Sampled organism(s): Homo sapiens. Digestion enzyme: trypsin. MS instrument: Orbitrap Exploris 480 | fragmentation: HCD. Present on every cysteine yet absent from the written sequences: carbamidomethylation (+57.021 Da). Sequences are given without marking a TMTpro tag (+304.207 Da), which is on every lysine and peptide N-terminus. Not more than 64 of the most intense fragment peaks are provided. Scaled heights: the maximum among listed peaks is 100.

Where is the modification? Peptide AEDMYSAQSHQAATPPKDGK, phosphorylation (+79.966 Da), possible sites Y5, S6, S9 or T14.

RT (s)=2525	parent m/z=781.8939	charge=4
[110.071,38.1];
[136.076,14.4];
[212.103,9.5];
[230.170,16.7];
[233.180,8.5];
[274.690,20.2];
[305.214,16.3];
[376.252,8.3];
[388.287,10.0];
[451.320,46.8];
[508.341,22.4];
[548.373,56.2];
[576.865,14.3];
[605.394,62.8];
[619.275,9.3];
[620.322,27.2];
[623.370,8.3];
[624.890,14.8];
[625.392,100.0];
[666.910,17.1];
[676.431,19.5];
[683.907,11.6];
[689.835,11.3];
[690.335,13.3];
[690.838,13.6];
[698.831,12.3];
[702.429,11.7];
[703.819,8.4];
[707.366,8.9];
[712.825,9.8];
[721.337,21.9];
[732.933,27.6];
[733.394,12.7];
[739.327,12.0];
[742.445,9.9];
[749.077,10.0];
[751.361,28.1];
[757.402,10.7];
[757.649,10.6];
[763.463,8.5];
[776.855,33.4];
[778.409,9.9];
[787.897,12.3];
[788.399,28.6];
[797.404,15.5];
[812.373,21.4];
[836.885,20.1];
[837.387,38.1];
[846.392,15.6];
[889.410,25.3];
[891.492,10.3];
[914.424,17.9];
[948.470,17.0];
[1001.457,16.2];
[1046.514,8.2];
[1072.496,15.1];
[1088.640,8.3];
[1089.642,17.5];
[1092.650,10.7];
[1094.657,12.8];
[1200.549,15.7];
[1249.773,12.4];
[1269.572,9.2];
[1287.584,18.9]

The modification is on T14: AEDMYSAQSHQAAT(+79.97)PPKDGK. For b11++ at 776.855, b12++ at 812.373 and b9 at 1287.584, T14 gives a match and placement on S9 gives none. Supporting ion data: b11++ at 776.855, b12++ at 812.373 and b9 at 1287.584. Fit: T14, not S6. When tested against b11++ at 776.855, b12++ at 812.373 and b9 at 1287.584, the placement at T14 holds and the placement at Y5 does not.

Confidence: very high
Peak labels: {"110.071": "Imm-H", "136.076": "Imm-Y", "305.214": "tag ion", "376.252": "b1", "451.320": "y1", "508.341": "y2", "576.865": "y5++", "620.322": "b3", "623.370": "y3", "625.392": "y6++", "666.910": "y7-H3PO4++", "702.429": "y8-H3PO4++", "703.819": "b10-H2O++", "712.825": "b10++", "742.445": "int(PPKD)", "751.361": "b4", "757.402": "precursor-H3PO4++++", "757.649": "precursor-H3PO4++++ M+1", "776.855": "b11++", "812.373": "b12++", "889.410": "b14-H3PO4++", "914.424": "b5", "1001.457": "b6", "1072.496": "b7", "1200.549": "b8", "1249.773": "y6", "1269.572": "b9-H2O", "1287.584": "b9"}